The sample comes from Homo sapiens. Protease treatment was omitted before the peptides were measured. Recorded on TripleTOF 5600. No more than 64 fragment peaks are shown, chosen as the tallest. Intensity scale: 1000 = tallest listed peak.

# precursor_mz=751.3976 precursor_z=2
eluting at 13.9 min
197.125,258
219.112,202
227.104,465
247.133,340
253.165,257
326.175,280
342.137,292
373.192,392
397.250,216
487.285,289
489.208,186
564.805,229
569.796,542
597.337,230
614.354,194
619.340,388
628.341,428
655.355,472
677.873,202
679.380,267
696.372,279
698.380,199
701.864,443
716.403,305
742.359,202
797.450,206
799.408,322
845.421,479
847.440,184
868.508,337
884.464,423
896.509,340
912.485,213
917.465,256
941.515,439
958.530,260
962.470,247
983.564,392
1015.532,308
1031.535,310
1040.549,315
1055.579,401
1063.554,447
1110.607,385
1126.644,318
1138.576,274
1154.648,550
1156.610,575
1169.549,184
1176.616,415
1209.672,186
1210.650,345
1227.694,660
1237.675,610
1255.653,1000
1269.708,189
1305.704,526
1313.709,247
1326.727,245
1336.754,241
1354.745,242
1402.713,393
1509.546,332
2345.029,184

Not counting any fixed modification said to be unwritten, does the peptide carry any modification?
No reportable modification.

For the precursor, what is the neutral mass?
Multiplying (m/z − 1.00728) by 2 gives a neutral mass of 1500.781 Da.

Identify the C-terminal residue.
Glutamate, symbol E.

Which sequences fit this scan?
VPEITRTVSGNTVE
Confidence: very high, 99%

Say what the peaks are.
| m/z | ion |
|---|---|
| 197.125 | b2 |
| 247.133 | y2 |
| 326.175 | b3 |
| 597.337 | int(PEITR) |
| 619.340 | b12-H2O^2 |
| 628.341 | b12^2 |
| 677.873 | b13^2 |
| 679.380 | b6-NH3 |
| 698.380 | int(PEITRT) |
| 701.864 | y13^2 |
| 797.450 | b7 |
| 896.509 | b8 |
| 962.470 | y9 |
| 983.564 | b9 |
| 1040.549 | b10 |
| 1063.554 | y10 |
| 1154.648 | b11 |
| 1176.616 | y11 |
| 1237.675 | b12-H2O |
| 1255.653 | b12 |
| 1305.704 | y12 |
| 1326.727 | a13 |
| 1336.754 | b13-H2O |
| 1354.745 | b13 |
| 1402.713 | y13 |

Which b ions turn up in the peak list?
b2, b3, b7, b8, b9, b10, b11, b12 and b13.

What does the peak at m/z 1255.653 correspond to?
The peak at m/z 1255.653 comes from b12, that is, the first 12 residues (VPEITRTVSGNT), charge 1+.

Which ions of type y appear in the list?
y2, y9, y10, y11, y12 and y13.